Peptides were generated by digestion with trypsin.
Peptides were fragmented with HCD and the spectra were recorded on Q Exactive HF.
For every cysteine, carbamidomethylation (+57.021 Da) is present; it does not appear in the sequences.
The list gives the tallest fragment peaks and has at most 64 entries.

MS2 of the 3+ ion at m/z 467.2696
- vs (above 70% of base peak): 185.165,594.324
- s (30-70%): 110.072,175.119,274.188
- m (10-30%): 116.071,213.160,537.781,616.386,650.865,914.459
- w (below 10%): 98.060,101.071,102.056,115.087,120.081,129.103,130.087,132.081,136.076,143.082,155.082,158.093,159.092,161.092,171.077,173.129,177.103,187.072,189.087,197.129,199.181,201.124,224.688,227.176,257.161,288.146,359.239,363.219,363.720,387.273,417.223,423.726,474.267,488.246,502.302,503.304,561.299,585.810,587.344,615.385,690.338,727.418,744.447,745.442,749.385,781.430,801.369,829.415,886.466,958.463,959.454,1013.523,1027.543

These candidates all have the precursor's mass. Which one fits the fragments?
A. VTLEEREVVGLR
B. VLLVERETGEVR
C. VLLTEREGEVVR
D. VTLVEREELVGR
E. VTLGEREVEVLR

Choice B, VLLVERETGEVR. b and y ions with a match: 3 for A, 10 for B, 8 for C, 3 for D and 6 for E.

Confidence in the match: very strong, 99%
What each peak is:
102.056  immonium E
158.093  y1-NH3
175.119  y1
185.165  a2
187.072  GE internal
199.181  LL-CO internal
213.160  b2
227.176  LL internal
257.161  y2-NH3
274.188  y2
423.726  y7^2
488.246  y8^2
537.781  y9^2
561.299  y5
585.810  y10-NH3^2
594.324  y10^2
650.865  y11^2
690.338  y6
829.415  y7-NH3
958.463  y8-NH3